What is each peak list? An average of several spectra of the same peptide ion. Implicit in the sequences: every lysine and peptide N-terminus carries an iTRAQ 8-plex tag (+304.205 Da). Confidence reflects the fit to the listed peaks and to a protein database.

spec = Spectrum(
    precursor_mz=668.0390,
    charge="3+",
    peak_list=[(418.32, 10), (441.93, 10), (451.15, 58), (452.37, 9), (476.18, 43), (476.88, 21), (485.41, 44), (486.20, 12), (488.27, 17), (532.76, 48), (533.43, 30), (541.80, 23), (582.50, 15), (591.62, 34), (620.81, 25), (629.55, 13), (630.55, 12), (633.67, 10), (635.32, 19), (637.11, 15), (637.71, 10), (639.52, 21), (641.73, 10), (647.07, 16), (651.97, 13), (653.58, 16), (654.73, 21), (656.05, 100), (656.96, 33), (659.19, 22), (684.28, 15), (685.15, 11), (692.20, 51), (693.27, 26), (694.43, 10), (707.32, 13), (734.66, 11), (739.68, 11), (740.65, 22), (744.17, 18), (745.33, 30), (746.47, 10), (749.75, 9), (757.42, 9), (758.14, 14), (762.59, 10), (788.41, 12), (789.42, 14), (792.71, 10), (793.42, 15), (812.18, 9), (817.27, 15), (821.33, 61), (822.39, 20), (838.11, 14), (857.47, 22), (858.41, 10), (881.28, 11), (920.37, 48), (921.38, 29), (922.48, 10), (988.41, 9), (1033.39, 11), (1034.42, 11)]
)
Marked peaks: 488.27 y5+; 635.32 y6+; 692.20 y7+; 821.33 y8+; 920.37 y9+; 1033.39 y10+; 629.55 y12++; 418.32 b1+; 745.33 b4+; 441.93 b5++; 485.41 b6++; 541.80 b7++; 591.62 b8++; 656.05 b9++; 684.28 b10++; 758.14 b11++; 857.47 b13++; 693.27 y7+ isotope; 746.47 b4+ isotope; 822.39 y8+ isotope; 921.38 y9+ isotope
Candidates:
1. ILVDHSIVEGFAQGGR 98%
Calculated monoisotopic mass: 2001.0950 Da
Share of listed intensity explained: 46%
Bonds covered: 10 of 15
Protein: Acid beta-fructofuranosidase 3, vacuolar (BFRUCT3, Q43348)
Taxon: Arabidopsis thaliana

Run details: Origin (species): Arabidopsis thaliana. These are CID spectra. Low-resolution MS/MS; allow 0.5 m/z on fragment masses.